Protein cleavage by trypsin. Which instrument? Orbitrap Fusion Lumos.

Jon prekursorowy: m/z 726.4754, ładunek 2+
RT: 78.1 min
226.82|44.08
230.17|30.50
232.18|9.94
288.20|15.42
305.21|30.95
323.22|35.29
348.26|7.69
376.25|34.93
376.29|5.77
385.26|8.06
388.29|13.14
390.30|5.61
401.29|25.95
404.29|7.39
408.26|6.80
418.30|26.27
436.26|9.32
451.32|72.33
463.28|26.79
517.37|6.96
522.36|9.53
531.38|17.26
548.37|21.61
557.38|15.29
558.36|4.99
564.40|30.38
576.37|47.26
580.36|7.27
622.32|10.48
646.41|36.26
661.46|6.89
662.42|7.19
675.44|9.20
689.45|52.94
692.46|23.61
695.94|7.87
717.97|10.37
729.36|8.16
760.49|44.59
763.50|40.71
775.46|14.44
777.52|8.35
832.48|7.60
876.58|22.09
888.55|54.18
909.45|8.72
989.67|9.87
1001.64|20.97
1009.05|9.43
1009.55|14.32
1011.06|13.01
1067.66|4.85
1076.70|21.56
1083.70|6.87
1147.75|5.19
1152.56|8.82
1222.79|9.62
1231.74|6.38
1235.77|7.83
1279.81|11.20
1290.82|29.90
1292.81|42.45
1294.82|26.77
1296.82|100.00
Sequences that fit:
1. [+304.2071]-ASLLAQLK[+304.2071], 99%
Calculated mass: 1450.9368 Da; Share of listed intensity explained: 46%; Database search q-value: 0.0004; Observed mass: 1450.936 Da
Explained peaks: 451.32 y1, 888.55 b6, 689.45 b4, 576.37 b3, 760.49 b5, 763.50 y4, 376.25 b1, 305.21 tag ion, 564.40 y2, 463.28 b2, 692.46 y3, 876.58 y5, 548.37 a3, 1076.70 y7, 1001.64 b7, 717.97 prec-NH3++, 989.67 y6, 675.44 y3-NH3, 348.26 a1, 661.46 a4, 558.36 b3-H2O